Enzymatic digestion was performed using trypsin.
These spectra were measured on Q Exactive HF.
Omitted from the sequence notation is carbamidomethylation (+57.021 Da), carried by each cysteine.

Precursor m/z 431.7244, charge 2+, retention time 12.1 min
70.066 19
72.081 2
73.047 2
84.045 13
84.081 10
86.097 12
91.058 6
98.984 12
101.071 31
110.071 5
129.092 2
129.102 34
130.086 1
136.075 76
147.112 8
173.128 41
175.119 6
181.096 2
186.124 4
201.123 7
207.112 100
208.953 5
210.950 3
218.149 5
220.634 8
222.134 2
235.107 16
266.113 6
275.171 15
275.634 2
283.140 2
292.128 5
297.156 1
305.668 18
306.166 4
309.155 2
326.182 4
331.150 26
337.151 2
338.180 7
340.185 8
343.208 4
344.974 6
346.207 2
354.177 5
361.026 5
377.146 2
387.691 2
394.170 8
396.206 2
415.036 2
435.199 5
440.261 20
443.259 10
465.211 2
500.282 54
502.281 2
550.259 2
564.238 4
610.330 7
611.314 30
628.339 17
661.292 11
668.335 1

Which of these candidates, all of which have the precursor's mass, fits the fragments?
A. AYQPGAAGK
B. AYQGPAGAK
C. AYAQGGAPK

Best fit: B

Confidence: confident, 99%
Fragment assignments: 70.066 (immonium P) | 84.045 (immonium Q-NH3) | 84.081 (immonium K-NH3) | 101.071 (immonium Q) | 129.102 (y1-H2O) | 130.086 (y1-NH3) | 136.075 (immonium Y) | 147.112 (y1) | 201.123 (y2-NH3) | 207.112 (a2) | 218.149 (y2) | 222.134 (y5++) | 235.107 (b2) | 275.171 (y3) | 283.140 (internal QGP) | 292.128 (internal YQ) | 297.156 (internal PAGA) | 346.207 (y4) | 354.177 (internal QGPA) | 387.691 (y8-NH3++) | 396.206 (y8++) | 443.259 (y5) | 500.282 (y6) | 611.314 (y7-NH3) | 628.339 (y7)